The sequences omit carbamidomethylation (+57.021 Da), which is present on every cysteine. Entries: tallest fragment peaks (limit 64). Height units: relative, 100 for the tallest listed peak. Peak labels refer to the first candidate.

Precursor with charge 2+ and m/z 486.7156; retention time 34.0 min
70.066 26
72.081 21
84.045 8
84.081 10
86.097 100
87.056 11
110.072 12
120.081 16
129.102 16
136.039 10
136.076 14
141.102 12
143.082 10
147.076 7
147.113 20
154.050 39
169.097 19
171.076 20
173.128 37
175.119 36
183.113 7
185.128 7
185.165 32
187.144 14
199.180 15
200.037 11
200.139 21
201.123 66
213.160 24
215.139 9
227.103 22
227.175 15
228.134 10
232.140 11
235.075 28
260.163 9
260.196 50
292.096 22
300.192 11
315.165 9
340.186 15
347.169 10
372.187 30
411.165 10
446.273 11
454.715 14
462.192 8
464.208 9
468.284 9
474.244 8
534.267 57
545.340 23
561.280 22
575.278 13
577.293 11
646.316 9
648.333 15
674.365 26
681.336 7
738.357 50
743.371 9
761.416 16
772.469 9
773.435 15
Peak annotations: y1 +R = 175.12, y4 +PFD = 534.27, y5 +F = 681.34, y6 +G = 738.36, b2 +SM[Oxidation] = 235.08, b3 +G = 292.10, b2-CH4SO = 171.08, prec-CH4SO^2 = 454.72, Imm-P = 70.07, Imm-F = 120.08
Peptide call: SM[Oxidation]GFPFDR (0.99)
Calculated mass: 971.4171 Da
Error: -0.5 ppm
Share of listed intensity explained: 22%
Bonds covered: 4 of 7
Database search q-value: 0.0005
Source protein: Tyrosinase copper-binding domain-containing protein (PSYICH_LOCUS2862, A0A9P0CNQ5)
Location: 641-648
Species: Psylliodes chrysocephalus
Measured neutral mass: 971.417 Da
Stretches of unproven order: S1-M2, P5-D7

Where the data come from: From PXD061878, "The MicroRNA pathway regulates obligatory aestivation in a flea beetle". Taxonomy: Psylliodes chrysocephalus. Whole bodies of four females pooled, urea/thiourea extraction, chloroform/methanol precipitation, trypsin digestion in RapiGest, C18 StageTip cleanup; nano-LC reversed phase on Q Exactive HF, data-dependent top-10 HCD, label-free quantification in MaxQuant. The sample: material: whole body, adult females (pool of 4). Proteins were digested with trypsin. Peptides were fragmented with HCD.